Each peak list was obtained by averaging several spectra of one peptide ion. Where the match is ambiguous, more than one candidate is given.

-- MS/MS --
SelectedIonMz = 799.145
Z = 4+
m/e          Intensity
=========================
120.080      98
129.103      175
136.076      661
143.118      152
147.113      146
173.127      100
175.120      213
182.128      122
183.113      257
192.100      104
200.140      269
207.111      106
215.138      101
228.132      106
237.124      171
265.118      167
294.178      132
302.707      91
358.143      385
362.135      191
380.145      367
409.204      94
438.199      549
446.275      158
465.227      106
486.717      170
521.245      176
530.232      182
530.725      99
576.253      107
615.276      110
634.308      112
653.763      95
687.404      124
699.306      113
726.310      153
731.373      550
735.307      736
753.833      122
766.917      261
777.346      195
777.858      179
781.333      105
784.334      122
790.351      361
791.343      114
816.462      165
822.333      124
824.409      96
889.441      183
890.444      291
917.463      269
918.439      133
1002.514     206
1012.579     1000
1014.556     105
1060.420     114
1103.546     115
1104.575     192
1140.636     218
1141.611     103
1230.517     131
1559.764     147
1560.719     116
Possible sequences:
1. QVM[Oxidation]VYTHDSIGLGEDGPTHQPVEQIASLR, good
PTMs: oxidation on M3; Theoretical neutral mass: 3192.5510 Da; Bond coverage: 12 of 28; Order not fixed by the main ion series: Q1-V2, M3-H7, D8-I10, G11-L12, G13-E14, G16-H19, P21-V22, Q24-I25, A26-L28
Assigned peaks: 1012.579 y9; 136.076 immonium Y; 438.199 b7²⁺; 358.143 b3-NH3; 200.140 a2; 917.463 y17²⁺; 766.917 y14²⁺; 1140.636 y10; 175.120 y1; 1002.514 y19²⁺; 530.232 b9-H2O²⁺; 237.124 int YT-CO; 486.717 b8-H2O²⁺; 265.118 int YT; 816.462 y7; 446.275 y4; 687.404 y6; 1060.420 b9-NH3; 615.276 b11-H2O²⁺; 228.132 b2; 530.725 b9-NH3²⁺; 824.409 y15²⁺

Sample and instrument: Origin (species): Escherichia coli. Fragmented by HCD.